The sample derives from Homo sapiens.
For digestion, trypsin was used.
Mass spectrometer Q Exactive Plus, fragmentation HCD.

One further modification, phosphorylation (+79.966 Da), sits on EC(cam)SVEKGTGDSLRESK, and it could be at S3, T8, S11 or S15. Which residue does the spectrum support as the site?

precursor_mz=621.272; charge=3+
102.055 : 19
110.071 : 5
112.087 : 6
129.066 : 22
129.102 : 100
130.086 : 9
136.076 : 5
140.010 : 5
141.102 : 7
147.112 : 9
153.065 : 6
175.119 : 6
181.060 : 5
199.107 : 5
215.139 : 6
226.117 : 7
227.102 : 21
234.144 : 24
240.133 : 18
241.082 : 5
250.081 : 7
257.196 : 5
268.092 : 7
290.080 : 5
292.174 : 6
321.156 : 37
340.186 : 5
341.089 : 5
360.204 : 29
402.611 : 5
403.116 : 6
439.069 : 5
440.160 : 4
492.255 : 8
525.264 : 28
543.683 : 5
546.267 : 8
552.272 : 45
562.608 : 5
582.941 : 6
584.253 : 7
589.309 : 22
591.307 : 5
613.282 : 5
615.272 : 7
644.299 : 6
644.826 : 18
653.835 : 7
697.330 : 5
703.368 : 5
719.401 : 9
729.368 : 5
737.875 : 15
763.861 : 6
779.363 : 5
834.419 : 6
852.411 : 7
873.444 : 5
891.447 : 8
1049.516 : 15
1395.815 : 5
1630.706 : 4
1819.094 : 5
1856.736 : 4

The observation of y10^2 at 525.264, y11^2 at 589.309 and y10 at 1049.516 is consistent with S3 and inconsistent with T8. Take y6^2 at 360.204, y10^2 at 525.264 and y11^2 at 589.309: this evidence fits S3 and not S11. What is seen for y2 at 234.144, y6^2 at 360.204 and y10^2 at 525.264 fits S3 and does not fit S15. S3 is the modified position, so the peptide reads EC(cam)S(ph)VEKGTGDSLRESK.

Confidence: high
Fragment matches: 102.055 a1 | 112.087 imm(R-17) | 129.102 y1-18 | 130.086 y1-17 | 147.112 y1 | 234.144 y2 | 290.080 b2 | 360.204 y6^2 | 439.069 b3-18 | 525.264 y10^2 | 589.309 y11^2 | 615.272 p-18^3 | 644.826 y12-18^2 | 653.835 y12^2 | 703.368 y13^2 | 719.401 y6 | 737.875 y14-98^2 | 834.419 y7 | 873.444 y8-18 | 891.447 y8 | 1049.516 y10